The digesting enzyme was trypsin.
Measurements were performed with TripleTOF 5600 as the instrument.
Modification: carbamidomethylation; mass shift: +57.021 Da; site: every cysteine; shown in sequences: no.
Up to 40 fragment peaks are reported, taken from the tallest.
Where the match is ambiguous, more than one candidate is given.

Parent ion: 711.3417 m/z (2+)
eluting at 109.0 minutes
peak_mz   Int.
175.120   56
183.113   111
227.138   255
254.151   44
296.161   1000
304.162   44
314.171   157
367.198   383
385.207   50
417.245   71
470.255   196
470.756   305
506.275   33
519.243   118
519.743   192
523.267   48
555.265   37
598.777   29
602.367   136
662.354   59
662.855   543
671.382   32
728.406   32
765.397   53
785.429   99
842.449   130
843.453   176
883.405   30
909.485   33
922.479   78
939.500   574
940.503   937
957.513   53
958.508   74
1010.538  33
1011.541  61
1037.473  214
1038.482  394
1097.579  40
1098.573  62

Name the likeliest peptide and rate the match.
  [Acetyl]-ALSAPGGGS[Phospho]GKIER (almost certain)

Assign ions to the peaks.
b3-H2O at 296.161, y10-H3PO4 at 939.500, b4-H2O at 367.198, b2 at 227.138, y10 at 1037.473, y10-H3PO4^2 at 470.255, b3 at 314.171, y5 at 602.367, y9-H3PO4 at 842.449, y10^2 at 519.243, y8-H3PO4 at 785.429, y3 at 417.245, parent-H3PO4^2 at 662.354, y1 at 175.120, b4 at 385.207, y2 at 304.162, y12-H3PO4 at 1097.579, y11-H3PO4 at 1010.538, y6-H3PO4 at 671.382, y7-H3PO4 at 728.406, y8 at 883.405